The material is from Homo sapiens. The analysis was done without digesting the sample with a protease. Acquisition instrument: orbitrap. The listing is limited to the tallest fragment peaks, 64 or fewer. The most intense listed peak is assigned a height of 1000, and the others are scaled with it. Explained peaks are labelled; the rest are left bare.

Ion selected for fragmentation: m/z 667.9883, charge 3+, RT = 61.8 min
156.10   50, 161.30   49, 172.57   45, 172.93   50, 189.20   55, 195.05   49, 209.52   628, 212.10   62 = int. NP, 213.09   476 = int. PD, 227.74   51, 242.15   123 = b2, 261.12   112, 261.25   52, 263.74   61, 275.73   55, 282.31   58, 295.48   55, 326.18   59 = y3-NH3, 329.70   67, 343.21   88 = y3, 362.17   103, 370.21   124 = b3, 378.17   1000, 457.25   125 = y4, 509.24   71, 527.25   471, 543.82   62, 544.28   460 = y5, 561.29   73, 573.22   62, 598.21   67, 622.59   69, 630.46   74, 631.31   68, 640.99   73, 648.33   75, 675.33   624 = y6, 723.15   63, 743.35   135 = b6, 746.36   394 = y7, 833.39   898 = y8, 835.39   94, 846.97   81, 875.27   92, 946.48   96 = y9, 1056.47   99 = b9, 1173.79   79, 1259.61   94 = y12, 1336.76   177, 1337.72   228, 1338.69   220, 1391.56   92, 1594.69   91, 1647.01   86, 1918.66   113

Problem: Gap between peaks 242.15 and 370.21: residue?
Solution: gap=128.06; residue=glutamine (Q); residue mass=128.06

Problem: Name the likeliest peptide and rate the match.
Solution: LQQMQNPDTLSAMSNPRA
Certainty: confident, 99%

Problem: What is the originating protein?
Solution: Ubiquilin-1 (UBQLN1, Q9UMX0), residues 442 to 459 (other genes whose proteins hold it: 1).

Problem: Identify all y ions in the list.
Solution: y3, y4, y5, y6, y7, y8, y9 and y12.

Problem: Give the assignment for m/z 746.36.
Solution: m/z 746.36, ion y7, the last 7 residues (AMSNPRA), charge 1+.